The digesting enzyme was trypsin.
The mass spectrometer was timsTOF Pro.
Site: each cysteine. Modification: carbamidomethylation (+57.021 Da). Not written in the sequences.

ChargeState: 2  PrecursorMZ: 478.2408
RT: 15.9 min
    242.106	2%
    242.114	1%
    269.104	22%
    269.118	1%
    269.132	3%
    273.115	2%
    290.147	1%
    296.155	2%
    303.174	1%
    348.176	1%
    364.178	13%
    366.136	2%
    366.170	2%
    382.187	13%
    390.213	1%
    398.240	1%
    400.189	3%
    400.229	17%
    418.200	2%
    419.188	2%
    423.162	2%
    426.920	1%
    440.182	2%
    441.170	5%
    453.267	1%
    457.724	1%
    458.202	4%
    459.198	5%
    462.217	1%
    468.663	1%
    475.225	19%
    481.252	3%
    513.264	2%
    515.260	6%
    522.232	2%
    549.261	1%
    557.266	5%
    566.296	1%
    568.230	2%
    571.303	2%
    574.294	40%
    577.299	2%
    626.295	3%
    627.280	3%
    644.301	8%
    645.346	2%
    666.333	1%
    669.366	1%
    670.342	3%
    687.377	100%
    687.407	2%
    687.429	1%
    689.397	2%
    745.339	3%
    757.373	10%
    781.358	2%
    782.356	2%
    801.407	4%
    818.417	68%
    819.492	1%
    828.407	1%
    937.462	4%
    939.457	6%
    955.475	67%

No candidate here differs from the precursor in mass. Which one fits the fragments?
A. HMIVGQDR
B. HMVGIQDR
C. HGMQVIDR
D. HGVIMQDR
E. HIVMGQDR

Answer: A

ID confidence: 0.99
Annotated peaks:
ion	m/z
y2	290.147
y3	418.200
y4	475.225
y5	574.294
y6	687.377
y7	818.417
b2	269.104
b3	382.187
b4	481.252
b6	666.333
b7	781.358
y2-NH3	273.115
y3-H2O	400.189
y4-NH3	458.202
y5-NH3	557.266
y6-H2O	669.366
y6-NH3	670.342
y7-NH3	801.407
b3-H2O	364.178
precursor	955.475
b7 iso1	782.356